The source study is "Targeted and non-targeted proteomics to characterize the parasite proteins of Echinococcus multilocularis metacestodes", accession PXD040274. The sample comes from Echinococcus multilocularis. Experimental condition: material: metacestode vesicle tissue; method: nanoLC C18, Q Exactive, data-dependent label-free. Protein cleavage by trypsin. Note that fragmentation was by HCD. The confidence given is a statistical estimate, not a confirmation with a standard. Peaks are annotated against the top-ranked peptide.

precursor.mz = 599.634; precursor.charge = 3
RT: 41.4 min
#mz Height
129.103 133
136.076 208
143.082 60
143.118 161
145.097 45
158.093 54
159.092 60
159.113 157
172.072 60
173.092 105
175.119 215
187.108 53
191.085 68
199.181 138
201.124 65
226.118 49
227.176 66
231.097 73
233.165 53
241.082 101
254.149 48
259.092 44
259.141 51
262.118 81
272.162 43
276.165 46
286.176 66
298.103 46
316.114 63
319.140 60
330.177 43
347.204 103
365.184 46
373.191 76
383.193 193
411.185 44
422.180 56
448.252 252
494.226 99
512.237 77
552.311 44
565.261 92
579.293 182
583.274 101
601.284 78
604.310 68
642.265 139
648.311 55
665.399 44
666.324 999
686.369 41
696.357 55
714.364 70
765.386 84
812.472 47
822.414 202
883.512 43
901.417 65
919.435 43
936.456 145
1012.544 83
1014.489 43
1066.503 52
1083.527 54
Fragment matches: y(1) +R 175.119, y(2) +T 276.165, y(3) +A 347.204, y(4) +T 448.252, y(5) +M 579.293, y(6) +S 666.324, y(7) +V 765.386, y(8) +G 822.414, y(9) +N 936.456, y(10) +F 1083.527, b(2) +EE 259.092, b(3) +G 316.114, b(6) +ITA 601.284, b(7) +L 714.364, y(1)-NH3 158.093, y(2)-NH3 259.141, y(3)-NH3 330.177, y(6)-H2O 648.311, y(9)-NH3 919.435, y(10)-NH3 1066.503, b(2)-H2O 241.082, b(3)-H2O 298.103, b(4)-H2O 411.185, b(5)-H2O 512.237, b(6)-H2O 583.274, b(7)-H2O 696.357, b(10)-H2O 1014.489, a(2) 231.097, a(7) 686.369, internal TA-CO 145.097, internal VS-CO 159.113, internal NG 172.072, internal TA 173.092, internal VS 187.108, internal GIT-H2O 254.149, internal FN 262.118, internal GIT 272.162, internal ITA 286.176, internal FNG 319.140
Top candidate: EEGITALFNGVSMTATR (0.99)
Modifications: none; Formula: C76H125N21O27S; Calculated mass: 1795.8774 Da; Intensity explained: 66%; Neutral mass: 1795.880 Da; Residues whose order the peaks leave open: I4-A6